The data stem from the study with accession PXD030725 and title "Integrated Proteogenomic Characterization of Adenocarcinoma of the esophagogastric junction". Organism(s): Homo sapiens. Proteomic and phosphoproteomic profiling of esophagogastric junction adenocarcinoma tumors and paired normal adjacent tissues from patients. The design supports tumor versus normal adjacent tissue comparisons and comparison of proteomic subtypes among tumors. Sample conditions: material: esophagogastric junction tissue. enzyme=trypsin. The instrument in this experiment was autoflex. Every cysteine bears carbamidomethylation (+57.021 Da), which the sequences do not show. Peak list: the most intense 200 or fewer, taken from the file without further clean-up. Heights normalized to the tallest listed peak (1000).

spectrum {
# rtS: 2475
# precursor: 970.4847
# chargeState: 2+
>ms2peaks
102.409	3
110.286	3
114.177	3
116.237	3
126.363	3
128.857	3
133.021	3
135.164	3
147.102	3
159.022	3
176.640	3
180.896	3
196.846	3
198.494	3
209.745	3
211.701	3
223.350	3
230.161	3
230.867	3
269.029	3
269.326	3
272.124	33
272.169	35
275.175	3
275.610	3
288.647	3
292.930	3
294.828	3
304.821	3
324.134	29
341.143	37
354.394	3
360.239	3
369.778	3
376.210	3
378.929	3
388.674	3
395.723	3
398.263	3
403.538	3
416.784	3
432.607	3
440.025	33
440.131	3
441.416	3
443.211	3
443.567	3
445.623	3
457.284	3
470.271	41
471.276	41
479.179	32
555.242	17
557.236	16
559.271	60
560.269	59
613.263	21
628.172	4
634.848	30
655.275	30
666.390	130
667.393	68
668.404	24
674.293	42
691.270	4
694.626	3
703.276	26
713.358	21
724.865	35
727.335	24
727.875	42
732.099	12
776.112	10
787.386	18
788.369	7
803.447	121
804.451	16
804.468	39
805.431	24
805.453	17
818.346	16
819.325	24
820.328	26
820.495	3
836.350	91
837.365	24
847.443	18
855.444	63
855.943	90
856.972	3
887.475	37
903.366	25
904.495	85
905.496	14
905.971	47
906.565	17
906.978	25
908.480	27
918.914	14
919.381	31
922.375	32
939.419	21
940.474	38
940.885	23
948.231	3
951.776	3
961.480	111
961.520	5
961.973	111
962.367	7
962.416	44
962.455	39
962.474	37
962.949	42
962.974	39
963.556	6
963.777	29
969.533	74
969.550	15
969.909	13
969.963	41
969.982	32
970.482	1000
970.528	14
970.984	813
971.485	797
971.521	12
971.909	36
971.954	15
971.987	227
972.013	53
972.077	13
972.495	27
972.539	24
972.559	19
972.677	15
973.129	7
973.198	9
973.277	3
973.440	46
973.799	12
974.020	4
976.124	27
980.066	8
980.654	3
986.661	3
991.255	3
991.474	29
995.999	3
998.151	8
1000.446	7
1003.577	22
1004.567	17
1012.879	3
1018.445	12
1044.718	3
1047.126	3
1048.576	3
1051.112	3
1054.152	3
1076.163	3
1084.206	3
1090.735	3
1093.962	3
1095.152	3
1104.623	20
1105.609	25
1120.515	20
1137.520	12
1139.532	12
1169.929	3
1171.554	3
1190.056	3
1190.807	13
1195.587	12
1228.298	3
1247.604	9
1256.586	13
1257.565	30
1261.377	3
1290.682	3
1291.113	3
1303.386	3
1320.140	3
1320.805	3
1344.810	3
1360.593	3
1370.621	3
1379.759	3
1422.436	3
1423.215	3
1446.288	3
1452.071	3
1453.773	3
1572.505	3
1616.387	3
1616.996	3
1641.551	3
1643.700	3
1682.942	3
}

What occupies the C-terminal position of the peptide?
That is arginine (R).

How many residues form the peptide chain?
16 residues long.

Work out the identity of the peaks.
970.48: precursor(2+), 970.98: precursor(2+) M+1, 971.49: precursor(2+) M+2, 666.39: y6, 803.45: y7, 961.48: precursor-18(2+), 961.97: precursor-18(2+) M+1, 836.35: b6, 855.94: y14(2+) M+1, 904.50: y8, 667.39: y6 M+1, 855.44: y14(2+), 905.97: y15(2+), 470.27: y4, 341.14: b3-18, 887.48: y8-17, 272.17: y2, 919.38: b7-18, 655.28: b5-18, 1257.57: b10-17, 727.34: b12-17(2+), 819.33: b6-17, 1003.58: y9, 1104.62: y10, 1120.52: b9-17, 818.35: b6-18, 804.45: y7 M+1, 905.50: y8 M+1, 1256.59: b10-18, 1018.45: b8-18, 1137.52: b9, 1453.77: y12

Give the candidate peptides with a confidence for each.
{"ETQQWYTVTHPVPTPR": "99%"}

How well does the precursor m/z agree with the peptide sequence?
Taking 970.4867 as the calculated m/z, the error equals -2.0 ppm.

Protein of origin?
Semaphorin-4B (SEMA4B, Q9NPR2), residues 380 to 395.

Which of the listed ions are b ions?
b6 and b9.